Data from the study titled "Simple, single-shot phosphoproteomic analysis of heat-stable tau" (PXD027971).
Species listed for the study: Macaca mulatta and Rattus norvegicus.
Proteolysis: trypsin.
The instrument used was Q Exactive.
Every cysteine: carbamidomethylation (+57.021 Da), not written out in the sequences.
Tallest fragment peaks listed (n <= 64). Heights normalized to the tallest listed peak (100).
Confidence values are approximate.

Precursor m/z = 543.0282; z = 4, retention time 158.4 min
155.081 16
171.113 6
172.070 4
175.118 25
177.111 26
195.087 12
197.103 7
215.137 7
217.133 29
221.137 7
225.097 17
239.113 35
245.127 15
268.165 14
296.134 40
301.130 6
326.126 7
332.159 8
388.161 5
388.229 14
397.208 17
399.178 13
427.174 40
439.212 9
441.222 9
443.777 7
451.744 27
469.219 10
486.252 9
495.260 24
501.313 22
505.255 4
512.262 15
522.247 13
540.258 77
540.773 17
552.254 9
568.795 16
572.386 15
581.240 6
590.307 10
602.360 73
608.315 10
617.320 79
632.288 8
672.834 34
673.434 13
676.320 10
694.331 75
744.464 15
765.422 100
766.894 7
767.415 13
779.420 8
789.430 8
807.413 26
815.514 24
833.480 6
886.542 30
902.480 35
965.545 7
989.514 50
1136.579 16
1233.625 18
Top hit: THGMLPGLEPFSHYTLNVR
Chance of being right: 0.99
Modified residues: none | Formula: C98H149N27O27S | Calculated mass: 2168.0837 Da | Organism: Macaca mulatta | Order not fixed by the main ion series: T1-H2, N17-V18
Fragment matches:
* 765.422 = y(6)
* 617.320 = y(10)++
* 540.258 = b(5)
* 694.331 = b(7)
* 602.360 = y(5)
* 989.514 = y(8)
* 427.174 = b(4)
* 296.134 = b(3)
* 239.113 = b(2)
* 902.480 = y(7)
* 672.834 = y(11)-H2O++
* 217.133 = int. PF-CO
* 451.744 = y(7)++
* 807.413 = b(8)
* 175.118 = y(1)
* 495.260 = y(8)++
* 501.313 = y(4)
* 1233.625 = y(10)
* 397.208 = int. PGLE
* 225.097 = int. SH
* 568.795 = y(9)++
* 1136.579 = y(9)
* 155.081 = int. PG
* 512.262 = a(5)
* 245.127 = int. PF
* 388.229 = y(3)
* 268.165 = int. LPG
* 399.178 = a(4)
* 522.247 = b(5)-H2O
* 195.087 = int. HG
* 676.320 = b(7)-H2O
* 469.219 = int. PFSH
* 608.315 = y(10)-H2O++
* 439.212 = int. HGML
* 486.252 = y(8)-H2O++
* 332.159 = int. PFS
* 779.420 = a(8)
* 197.103 = int. SH-CO
* 215.137 = int. TL
* 766.894 = y(13)++
* 326.126 = int. HGM
* 171.113 = int. GL
* 301.130 = int. HY
* 388.161 = int. SHY
Apparently also in the isolation window: TKEQASHLGGAVFSGAGNIAAATGLVKR, 5+, precursor 543.10. Ions: y(5) 572.386, y(6) 673.434, y(7) 744.464, y(9) 886.542